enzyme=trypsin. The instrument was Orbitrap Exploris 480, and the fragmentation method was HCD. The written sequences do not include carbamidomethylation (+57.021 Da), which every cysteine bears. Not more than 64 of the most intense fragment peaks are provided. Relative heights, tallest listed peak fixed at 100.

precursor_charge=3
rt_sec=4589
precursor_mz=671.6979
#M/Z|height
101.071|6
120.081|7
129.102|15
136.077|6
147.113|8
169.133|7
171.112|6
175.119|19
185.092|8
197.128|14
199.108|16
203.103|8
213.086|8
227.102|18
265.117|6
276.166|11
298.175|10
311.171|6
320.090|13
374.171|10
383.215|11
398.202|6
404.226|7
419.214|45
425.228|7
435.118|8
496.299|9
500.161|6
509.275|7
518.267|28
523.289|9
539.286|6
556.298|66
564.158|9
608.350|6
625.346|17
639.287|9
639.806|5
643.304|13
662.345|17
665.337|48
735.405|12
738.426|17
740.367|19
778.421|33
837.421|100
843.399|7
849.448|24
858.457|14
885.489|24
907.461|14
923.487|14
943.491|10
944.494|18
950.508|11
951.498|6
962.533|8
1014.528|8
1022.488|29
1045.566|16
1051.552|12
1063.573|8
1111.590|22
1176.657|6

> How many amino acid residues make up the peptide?
20 residues.

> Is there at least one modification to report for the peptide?
Modifications to report: none.

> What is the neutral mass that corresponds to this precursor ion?
2012.072 Da, obtained as 3 × (m/z − 1.00728).

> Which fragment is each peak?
{"147.113": "y(1)", "740.367": "y(7)", "837.421": "y(8)", "419.214": "y(8)++", "950.508": "y(9)", "1051.552": "y(10)", "858.457": "y(17)++", "197.128": "b(2)", "298.175": "b(3)", "539.286": "b(6)", "735.405": "b(8)", "849.448": "b(9)", "962.533": "b(10)", "1063.573": "b(11)", "1176.657": "b(12)", "129.102": "y(1)-H2O", "1045.566": "b(11)-H2O", "169.133": "a(2)", "311.171": "int. PVN"}

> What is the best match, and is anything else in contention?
{"VPTPSGPVNLTLPPHSNTGK": "98%"}
Probable co-eluting peptide: DGM[Oxidation]DELFNQTR [z=2] - y(1) 175.119, y(2) 276.166, b(3) 320.090, y(3) 404.226, b(4) 435.118, y(4) 518.267, b(5) 564.158, y(5) 665.337, y(6) 778.421, y(7) 907.461, y(8) 1022.488